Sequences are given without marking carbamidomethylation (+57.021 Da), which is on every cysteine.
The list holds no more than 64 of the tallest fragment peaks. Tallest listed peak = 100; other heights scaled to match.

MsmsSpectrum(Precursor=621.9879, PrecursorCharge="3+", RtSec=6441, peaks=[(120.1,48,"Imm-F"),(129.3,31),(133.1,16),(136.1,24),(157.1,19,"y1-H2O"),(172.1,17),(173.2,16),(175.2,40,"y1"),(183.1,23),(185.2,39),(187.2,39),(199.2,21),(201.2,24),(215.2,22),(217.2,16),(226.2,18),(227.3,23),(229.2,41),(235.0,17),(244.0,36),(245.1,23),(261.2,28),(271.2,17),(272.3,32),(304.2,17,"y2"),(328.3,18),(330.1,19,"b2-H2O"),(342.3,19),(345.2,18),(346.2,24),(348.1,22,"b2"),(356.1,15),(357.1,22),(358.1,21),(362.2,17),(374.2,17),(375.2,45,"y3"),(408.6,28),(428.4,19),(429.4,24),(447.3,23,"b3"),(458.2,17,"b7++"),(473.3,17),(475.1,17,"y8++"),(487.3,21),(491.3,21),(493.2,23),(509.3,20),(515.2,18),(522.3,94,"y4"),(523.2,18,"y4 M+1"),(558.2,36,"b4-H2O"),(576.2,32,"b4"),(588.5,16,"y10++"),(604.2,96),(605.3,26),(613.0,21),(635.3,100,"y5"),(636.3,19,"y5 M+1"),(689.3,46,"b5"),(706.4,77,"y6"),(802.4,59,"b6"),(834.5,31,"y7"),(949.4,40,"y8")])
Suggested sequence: EW[Dioxidation]VELLLDQALFAER
Conf.: fairly confident, 90%
Close rivals: n/a
Monoisotopic mass: 1862.9414 Da
Mass error: +0.2 ppm
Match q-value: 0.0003
Neutral mass: 1862.942 Da

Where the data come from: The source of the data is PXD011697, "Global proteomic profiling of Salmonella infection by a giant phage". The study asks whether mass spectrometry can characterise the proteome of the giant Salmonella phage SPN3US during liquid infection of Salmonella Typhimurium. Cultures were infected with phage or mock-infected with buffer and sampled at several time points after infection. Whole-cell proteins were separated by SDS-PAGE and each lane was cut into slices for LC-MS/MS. The sample: organism: Salmonella enterica serovar Typhimurium; material: cells; medium: M9CA medium with glucose. Proteolysis was carried out with trypsin. Instrument | Orbitrap Fusion Lumos. Expect fragment mass errors of up to 0.5 m/z.